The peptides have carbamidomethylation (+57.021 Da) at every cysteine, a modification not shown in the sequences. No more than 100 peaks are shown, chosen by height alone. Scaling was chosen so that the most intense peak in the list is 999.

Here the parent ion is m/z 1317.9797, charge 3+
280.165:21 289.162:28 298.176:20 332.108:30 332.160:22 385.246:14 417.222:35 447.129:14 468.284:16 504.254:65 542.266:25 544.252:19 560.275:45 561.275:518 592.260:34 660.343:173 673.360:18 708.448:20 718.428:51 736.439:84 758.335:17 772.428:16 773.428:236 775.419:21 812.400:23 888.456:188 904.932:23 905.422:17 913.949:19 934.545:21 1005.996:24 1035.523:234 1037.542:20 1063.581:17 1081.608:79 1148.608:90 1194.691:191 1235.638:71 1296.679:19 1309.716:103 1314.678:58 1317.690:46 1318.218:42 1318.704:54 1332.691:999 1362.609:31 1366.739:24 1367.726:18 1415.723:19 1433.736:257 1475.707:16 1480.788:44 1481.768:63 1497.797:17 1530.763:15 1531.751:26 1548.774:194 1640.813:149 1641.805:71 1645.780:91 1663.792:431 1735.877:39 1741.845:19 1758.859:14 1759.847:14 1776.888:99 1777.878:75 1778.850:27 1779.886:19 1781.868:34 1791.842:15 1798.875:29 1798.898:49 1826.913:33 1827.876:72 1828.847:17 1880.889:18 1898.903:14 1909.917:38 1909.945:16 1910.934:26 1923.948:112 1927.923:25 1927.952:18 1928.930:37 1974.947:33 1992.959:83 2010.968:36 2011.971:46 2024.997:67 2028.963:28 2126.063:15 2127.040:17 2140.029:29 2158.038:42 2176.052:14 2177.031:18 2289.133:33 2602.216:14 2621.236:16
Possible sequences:
  LASLLTHPTFIDGNCWTTFIDDTPSLFDLVGSQNR, 0.99
Formula: C177H267N45O56S | Calculated mass: 3950.9149 Da | Error: +0.6 ppm | Cleavages seen: 27 of 34 | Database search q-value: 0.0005 | Organism: Sordaria macrospora | Stretches of unproven order: L1-L4, L5-H7, P8-T9, N34-R35
Fragment assignments: 1332.691 y12; 561.275 y5; 1663.792 y15; 1433.736 y13; 773.428 y7; 1035.523 y9; 1548.774 y14; 1194.691 b11; 888.456 y8; 660.343 y6; 1640.813 b15; 1923.948 y17; 1309.716 b12; 1776.888 y16; 1645.780 y15-H2O; 1148.608 y10; 736.439 b7; 1081.608 b10; 1777.878 y16 13C; 1235.638 y11; 1641.805 b15 13C; 2024.997 y18; 504.254 y4; 1314.678 y12-H2O; 718.428 b7-H2O; 2011.971 b18-H2O 13C; 560.275 int PSLFD; 1480.788 b14; 2158.038 b19-H2O; 1909.917 b17-H2O; 1928.930 b17 13C; 2010.968 b18-H2O; 417.222 y3; 2289.133 b20; 332.108 int DDT; 289.162 y2; 1531.751 y14-NH3; 1910.934 b17-H2O 13C; 1927.923 b17; 1366.739 b13; 1005.996 b18-H2O++; 812.400 b15-NH3++; 934.545 b9; 280.165 int PSL-H2O; 298.176 int PSL; 544.252 y5-NH3; 913.949 b16++; 1415.723 y13-H2O; 1880.889 b34-NH3++; 673.360 int PSLFDL; 2126.063 y19; 1530.763 y14-H2O; 447.129 int DGNC; 2176.052 b19; 2602.216 b23-H2O; 385.246 b4; 1758.859 y16-H2O

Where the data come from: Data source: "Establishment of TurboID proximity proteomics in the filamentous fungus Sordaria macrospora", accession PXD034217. Biological source: Sordaria macrospora. Experimental condition: material: mycelium; medium: Sordaria Westergaard's medium with 50 nM biotin and 40 mg/L arginine; time: 4 days growth; treatment: biotin boost 10 µM, 30 min; extract: biotin affinity purification (Strep-Tactin). For digestion, trypsin was used. MS used: Q Exactive HF. The peak lists were processed by MaxQuant, which moves fragments of known charge to their 1+ m/z.